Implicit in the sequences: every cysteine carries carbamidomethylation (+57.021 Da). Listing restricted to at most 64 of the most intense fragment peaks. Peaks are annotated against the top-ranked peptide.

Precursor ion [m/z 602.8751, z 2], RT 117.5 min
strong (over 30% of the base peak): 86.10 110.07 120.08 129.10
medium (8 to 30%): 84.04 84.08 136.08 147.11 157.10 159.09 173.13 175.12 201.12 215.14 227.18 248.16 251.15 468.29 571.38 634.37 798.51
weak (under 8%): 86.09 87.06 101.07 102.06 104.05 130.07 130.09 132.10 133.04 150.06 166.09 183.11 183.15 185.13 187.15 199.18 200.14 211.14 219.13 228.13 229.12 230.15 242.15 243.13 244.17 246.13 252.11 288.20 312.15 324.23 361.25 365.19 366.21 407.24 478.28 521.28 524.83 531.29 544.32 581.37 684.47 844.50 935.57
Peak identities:
- y1, 147.11
- y2, 248.16
- y3, 361.25
- y5, 571.38
- y6, 684.47
- y7, 798.51
- y8, 935.57
- y8++, 468.29
- y9++, 524.83
- b1, 157.10
- b3, 407.24
- b4, 521.28
- b5, 634.37
- b6++, 366.21
- b7, 844.50
- y1-NH3, 130.09
- y2-H2O, 230.15
- a1, 129.10
- int(IP-CO), 183.15
- int(LT-CO), 187.15
- int(LL-CO), 199.18
- int(NI-CO), 200.14
- int(IP), 211.14
- int(LT), 215.14
- int(LL), 227.18
- int(NI), 228.13
- int(LH), 251.15
- int(HN), 252.11
- int(IPL), 324.23
- int(LHN), 365.19
- int(LHNI), 478.28
- imm K-NH3, 84.08
- imm L/I, 86.10
- imm N, 87.06
- imm H, 110.07
Peptide matches:
#1 (carb)-ILHNIPLLTK (90%)
Modifications: carbamylation on the N-terminus
Chemical formula: C56H97N15O14
Intensity explained: 70%
Bond coverage: 9 of 9
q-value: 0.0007
Taxon: Nematostella vectensis

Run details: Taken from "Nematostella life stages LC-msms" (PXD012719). Sample organism: Nematostella vectensis. Proteolysis was carried out with trypsin. Fragmentation: HCD; instrument: Q Exactive.